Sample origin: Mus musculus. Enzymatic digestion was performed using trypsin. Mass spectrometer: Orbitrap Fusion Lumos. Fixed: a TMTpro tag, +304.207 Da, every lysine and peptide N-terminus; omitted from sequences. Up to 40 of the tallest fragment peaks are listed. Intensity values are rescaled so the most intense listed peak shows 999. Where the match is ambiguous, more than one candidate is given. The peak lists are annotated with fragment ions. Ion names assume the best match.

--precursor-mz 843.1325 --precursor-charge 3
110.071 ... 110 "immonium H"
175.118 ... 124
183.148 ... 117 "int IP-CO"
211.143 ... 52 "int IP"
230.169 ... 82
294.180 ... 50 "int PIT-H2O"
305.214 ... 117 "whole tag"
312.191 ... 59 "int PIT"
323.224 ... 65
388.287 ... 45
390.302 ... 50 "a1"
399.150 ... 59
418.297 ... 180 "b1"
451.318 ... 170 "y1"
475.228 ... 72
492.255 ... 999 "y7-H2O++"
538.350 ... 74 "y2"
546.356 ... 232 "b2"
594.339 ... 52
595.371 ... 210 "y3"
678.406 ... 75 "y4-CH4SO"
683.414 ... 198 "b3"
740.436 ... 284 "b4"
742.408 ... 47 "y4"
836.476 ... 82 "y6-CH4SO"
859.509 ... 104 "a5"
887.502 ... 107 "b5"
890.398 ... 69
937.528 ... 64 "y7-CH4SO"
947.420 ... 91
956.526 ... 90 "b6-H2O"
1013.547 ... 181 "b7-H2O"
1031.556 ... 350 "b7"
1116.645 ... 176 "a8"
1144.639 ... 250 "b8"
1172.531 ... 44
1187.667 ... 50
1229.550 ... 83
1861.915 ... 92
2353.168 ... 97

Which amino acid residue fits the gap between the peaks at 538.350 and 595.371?
The gap amounts to 57.021; the matching residue is glycine (G) at residue mass 57.021.

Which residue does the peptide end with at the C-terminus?
K (lysine).

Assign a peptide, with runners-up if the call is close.
IQHGFSGIPITATGTM(+15.99)GSK (confidence 99%)

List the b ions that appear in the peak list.
b1, b2, b3, b4, b5, b7 and b8.

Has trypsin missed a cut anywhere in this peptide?
Zero missed sites.

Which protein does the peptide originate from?
Inosine-5'-monophosphate dehydrogenase 1 (Impdh1, P50096), residues 135 to 153.

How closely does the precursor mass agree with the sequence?
Error in ppm: -0.2 (calculated m/z 843.1327).